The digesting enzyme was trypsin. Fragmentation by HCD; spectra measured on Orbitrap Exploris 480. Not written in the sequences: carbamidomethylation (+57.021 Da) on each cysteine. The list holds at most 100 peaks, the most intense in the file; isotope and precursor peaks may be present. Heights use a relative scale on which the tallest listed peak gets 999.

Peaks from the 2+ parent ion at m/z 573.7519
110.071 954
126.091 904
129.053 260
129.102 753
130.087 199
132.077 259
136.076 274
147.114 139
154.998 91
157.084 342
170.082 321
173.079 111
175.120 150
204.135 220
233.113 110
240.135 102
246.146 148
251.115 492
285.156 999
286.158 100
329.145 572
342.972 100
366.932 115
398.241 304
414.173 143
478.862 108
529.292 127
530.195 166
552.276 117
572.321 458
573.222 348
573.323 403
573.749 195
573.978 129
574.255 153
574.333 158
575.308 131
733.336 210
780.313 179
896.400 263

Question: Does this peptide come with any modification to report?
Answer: Yes: acetylation on the N-terminus.

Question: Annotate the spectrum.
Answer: Imm-H 110.071; y_1-H2O 129.102; y_1-NH3 130.087; Imm-Y 136.076; y_1 147.114; y_2 204.135; b_2 251.115; b_3 414.173; y_6 733.336; b_6 780.313; y_7 896.400

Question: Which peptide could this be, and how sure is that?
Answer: (ac)-AHYHDNYGK (secure, 99%)

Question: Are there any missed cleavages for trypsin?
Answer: No missed cleavages.

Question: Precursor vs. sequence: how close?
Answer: The calculated m/z is 573.7518, so the error is +0.2 ppm.